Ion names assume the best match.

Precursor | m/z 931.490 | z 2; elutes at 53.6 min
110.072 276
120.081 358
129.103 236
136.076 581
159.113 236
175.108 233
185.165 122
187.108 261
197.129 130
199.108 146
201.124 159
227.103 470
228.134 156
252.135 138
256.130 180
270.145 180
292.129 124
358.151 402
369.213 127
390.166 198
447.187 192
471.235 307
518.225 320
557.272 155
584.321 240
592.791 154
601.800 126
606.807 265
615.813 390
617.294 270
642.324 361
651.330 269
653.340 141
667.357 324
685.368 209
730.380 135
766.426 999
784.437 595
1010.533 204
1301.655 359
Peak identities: Imm-H = 110.072, Imm-Y = 136.076, internal-SV-CO = 159.113, y2 = 175.108, internal-SV = 187.108, internal-VP = 197.129, internal-PE-CO = 199.108, internal-TV = 201.124, internal-PE = 227.103, internal-GAV = 228.134, internal-YGA = 292.129, b3 = 358.151, internal-PEY = 390.166, internal-PEYG = 447.187, b4 = 471.235, internal-PEYGA = 518.225, b5 = 584.321, b11-H2O²⁺ = 606.807, b11²⁺ = 615.813, internal-PEYGAV = 617.294, b12-H2O²⁺ = 642.324, b12²⁺ = 651.330, b6-H2O = 667.357, b6 = 685.368, b7-H2O = 766.426, b7 = 784.437, b9 = 1010.533, b12 = 1301.655
First choice: GYHLLTVPEYGAVLSSVG
Confidence: 99%
Other candidates: none
Elemental formula: C86H132N20O26 | Calculated monoisotopic mass: 1860.9622 Da | Explained intensity: 81% | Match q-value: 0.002 | Measured neutral mass: 1860.965 Da

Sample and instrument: Derived from Macrostomum lignano. Experimental condition: strain: DV1. The protein sample was treated with trypsin for digestion. The spectra come from Q Exactive, and fragmentation was by HCD.